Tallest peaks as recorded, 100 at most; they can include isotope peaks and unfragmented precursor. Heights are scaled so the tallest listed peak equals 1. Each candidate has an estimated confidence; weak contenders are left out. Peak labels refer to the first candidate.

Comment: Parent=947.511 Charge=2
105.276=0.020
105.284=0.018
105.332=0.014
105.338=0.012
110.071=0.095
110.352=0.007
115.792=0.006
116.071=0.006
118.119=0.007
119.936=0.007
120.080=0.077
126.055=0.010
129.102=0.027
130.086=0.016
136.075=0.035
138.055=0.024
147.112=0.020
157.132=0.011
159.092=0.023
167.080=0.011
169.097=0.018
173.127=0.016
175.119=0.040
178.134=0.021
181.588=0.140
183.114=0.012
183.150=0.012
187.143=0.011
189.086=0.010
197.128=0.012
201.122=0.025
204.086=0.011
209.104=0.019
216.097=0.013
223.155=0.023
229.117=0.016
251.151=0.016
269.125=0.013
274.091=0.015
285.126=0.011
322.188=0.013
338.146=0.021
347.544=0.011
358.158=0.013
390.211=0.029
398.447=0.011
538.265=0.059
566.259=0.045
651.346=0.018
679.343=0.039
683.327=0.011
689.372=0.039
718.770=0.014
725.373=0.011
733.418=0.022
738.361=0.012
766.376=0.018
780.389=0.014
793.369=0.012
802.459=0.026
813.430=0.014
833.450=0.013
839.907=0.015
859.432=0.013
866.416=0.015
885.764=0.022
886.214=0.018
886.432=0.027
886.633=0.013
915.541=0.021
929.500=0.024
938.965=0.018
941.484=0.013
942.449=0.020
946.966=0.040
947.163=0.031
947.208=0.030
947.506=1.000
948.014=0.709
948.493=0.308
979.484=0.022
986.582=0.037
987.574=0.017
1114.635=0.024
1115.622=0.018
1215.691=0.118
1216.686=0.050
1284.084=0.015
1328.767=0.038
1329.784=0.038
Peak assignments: y10 at 1215.69, imm H at 110.07, a5 at 538.27, y10 iso1 at 1216.69, b5 at 566.26, y1 at 175.12, y5 at 689.37, b6 at 679.34, y11 at 1328.77, y8 at 986.58, y3 at 390.21, y6 at 802.46, a2 at 201.12, y9 at 1114.64, imm W at 159.09, int. HI-CO at 223.16, b9 at 979.48, y12++ at 733.42, y7 at 915.54, int. EAH at 338.15, int. AH at 209.10, a6 at 651.35, b2 at 229.12, int. HI at 251.15, b7 at 780.39, int. AHI at 322.19, y14++ at 833.45, int. SQ at 216.10, b3 at 358.16
Leading candidate: IDEAHITQALIWLSQR 0.99
Formula: C85H136N24O25 | Monoisotopic mass: 1893.0108 Da | Bonds covered: 12 of 15 | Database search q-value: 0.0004 | Protein: Alpha-2-macroglobulin (A2M, P01023) | Position in protein: 1058-1073 | Organism: Homo sapiens | Observed mass: 1893.007 Da | Residues the ladder does not order: I1-D2, W12-L13, S14-Q15

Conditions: Sample source (organism): Homo sapiens. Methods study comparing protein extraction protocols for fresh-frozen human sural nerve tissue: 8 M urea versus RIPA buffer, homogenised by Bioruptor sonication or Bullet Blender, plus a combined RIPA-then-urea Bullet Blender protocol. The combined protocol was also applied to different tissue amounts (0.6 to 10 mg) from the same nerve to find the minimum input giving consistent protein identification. Experimental condition: material: sural nerve tissue, fresh frozen; extract: RIPA buffer then 8 M urea, Bullet Blender; dose: 10000 µg tissue. Enzyme: trypsin. Mass spectrometer: Orbitrap Eclipse. Fragmentation method: HCD.